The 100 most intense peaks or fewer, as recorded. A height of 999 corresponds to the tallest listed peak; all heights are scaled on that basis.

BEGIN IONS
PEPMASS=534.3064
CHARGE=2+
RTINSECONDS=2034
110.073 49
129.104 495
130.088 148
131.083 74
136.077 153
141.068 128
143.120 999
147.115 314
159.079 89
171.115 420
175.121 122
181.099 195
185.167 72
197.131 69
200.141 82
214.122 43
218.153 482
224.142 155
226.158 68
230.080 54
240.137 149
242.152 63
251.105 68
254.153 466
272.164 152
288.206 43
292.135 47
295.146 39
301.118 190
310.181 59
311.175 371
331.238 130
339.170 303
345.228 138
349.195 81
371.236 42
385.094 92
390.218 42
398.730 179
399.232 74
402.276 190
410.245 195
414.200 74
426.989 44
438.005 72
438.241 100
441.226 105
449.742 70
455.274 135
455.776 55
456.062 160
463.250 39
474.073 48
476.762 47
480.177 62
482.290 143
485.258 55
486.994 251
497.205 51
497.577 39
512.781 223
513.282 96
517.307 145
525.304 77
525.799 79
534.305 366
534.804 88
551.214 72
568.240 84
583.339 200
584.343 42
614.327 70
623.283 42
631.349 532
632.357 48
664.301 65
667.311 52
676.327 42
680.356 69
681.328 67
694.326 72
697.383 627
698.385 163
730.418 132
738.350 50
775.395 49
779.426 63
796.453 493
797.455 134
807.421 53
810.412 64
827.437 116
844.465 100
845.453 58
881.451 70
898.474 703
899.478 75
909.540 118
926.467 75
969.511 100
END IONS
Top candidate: GTIVNTHGIR [near certain]
Modifications: none
Mass error: +9.3 ppm
Intensity explained: 32%
Cleavages seen: 8 of 9
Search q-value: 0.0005
Observed mass: 1066.598 Da
Cleavage: one end was not made by the enzyme
Order taken from the database: G1-T2
Annotated peaks:
y1: 175.12
y2: 288.21
y3: 345.23
y4: 482.29
y5: 583.34
y6: 697.38
y6^2: 349.20
y7: 796.45
y7^2: 398.73
y8: 909.54
y8^2: 455.27
b2: 159.08
b3: 272.16
b4: 371.24
y6-17: 680.36
y7-17: 779.43
y7-17^2: 390.22
b2-18: 141.07
b3-18: 254.15
b9-18^2: 438.24
a2: 131.08
parent-18^2: 525.30
parent-17^2: 525.80
parent^2: 534.31
H immonium: 110.07
y7^2 M+1: 399.23
y8^2 M+1: 455.78
parent^2 M+1: 534.80
y5 M+1: 584.34
y6 M+1: 698.39
y7 M+1: 797.46

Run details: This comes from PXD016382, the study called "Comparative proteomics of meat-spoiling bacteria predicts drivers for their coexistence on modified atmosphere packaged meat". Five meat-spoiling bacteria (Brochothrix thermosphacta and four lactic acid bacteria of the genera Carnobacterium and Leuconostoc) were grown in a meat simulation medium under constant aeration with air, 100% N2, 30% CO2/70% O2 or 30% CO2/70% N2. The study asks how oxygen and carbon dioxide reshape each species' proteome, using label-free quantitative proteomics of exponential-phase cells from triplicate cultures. The sample: material: bacterial cells; medium: meat simulation medium; time: exponential growth phase. Proteolytic enzyme: trypsin. Instrument used: Q Exactive HF-X. Fragmentation used: HCD.